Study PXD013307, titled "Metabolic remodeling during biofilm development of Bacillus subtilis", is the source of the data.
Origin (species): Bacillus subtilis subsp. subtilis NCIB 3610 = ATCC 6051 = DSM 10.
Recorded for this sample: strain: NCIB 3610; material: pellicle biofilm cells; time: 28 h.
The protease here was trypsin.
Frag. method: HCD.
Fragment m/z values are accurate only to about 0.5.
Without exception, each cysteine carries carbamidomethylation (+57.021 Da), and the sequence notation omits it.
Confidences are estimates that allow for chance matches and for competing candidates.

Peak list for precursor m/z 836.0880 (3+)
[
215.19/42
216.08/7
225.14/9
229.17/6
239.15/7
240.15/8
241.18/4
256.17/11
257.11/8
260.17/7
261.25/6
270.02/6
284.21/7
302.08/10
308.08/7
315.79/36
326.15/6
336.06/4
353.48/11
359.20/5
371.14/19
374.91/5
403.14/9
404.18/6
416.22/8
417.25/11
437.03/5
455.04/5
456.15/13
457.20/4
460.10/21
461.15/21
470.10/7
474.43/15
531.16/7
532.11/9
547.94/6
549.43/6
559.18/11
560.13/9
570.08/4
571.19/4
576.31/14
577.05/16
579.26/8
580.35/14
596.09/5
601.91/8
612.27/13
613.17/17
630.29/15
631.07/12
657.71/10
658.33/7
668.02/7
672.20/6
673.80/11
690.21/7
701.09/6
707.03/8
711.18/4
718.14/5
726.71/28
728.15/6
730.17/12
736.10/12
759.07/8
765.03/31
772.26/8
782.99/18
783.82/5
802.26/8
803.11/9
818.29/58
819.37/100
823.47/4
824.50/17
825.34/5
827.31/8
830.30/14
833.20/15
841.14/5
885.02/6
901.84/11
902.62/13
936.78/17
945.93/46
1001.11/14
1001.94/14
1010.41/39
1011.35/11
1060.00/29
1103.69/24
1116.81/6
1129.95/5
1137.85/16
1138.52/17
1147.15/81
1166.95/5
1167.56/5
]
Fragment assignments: b2 (215.19); b3-H2O (284.21); b3 (302.08); y5^2 (315.79); y3-H2O (359.20); b4-H2O (371.14); y4 (474.43); y10^2 (576.31); y5-H2O (612.27); y5 (630.29); b13^2 or y18^3 (707.03); y12^2 (726.71); y20^3 (765.03); y13^2 (782.99); precursor-H2O^3 (830.30); y16^2 (945.93); y17^2 (1010.41); y18^2 (1060.00)
Ranking:
  TLSSVESHTIHYGHIVDRPSDR, 99%
Mods: none; Chemical formula: C107H168N34O36; Calculated mass: 2505.2360 Da; Precursor mass error: +2.4 ppm; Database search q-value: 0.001; Source protein: tRNA modification GTPase MnmE (mnmE, P25811); Protein positions: 41-62; Species: Bacillus subtilis; Order taken from the database: T1-L2, S7-T9, H11-Y12, G13-D17, P19-R22